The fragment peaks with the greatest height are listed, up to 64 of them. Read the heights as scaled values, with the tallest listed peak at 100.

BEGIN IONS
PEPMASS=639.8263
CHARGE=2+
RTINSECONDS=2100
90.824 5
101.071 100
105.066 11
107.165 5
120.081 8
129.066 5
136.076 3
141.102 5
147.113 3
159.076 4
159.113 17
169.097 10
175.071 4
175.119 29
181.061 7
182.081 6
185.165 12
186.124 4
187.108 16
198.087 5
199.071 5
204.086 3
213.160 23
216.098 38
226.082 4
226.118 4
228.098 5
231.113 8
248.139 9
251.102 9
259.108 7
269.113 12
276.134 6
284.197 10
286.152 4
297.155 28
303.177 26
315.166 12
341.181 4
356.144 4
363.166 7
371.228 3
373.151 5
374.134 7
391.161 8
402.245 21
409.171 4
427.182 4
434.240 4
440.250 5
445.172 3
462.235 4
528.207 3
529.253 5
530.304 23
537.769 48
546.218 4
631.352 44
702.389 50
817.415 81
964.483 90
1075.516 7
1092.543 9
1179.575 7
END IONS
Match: VSQFDATQVQR
Match confidence: 99%
Chemical formula: C54H87N17O19
Calculated mass: 1277.6364 Da
Matched intensity: 77%
Cleavages seen: 10 of 10
Observed mass: 1277.638 Da
Residues the ladder does not order: none
Matched peaks: 175.119 y1 | 303.177 y2 | 402.245 y3 | 530.304 y4 | 631.352 y5 | 702.389 y6 | 817.415 y7 | 964.483 y8 | 1092.543 y9 | 1179.575 y10 | 187.108 b2 | 315.166 b3 | 462.235 b4 | 286.152 y2-NH3 | 1075.516 y9-NH3 | 537.769 y9-H2O^2 | 169.097 b2-H2O | 297.155 b3-H2O | 159.113 a2 | 434.240 a4 | 198.087 int(SQ-H2O) | 216.098 int(SQ) | 248.139 int(QF-CO) | 276.134 int(QF) | 363.166 int(SQF) | 391.161 int(QFD) | 101.071 immonium Q | 120.081 immonium F

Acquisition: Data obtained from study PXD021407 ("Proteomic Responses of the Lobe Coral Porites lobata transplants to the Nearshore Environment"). The origin of the sample is Porites lobata. Experimental condition: material: coral fragment; extract: host S9 post-mitochondrial protein fraction, tryptic digest. Digestion was done with trypsin. Spectra were acquired by HCD fragmentation; the instrument was Q Exactive.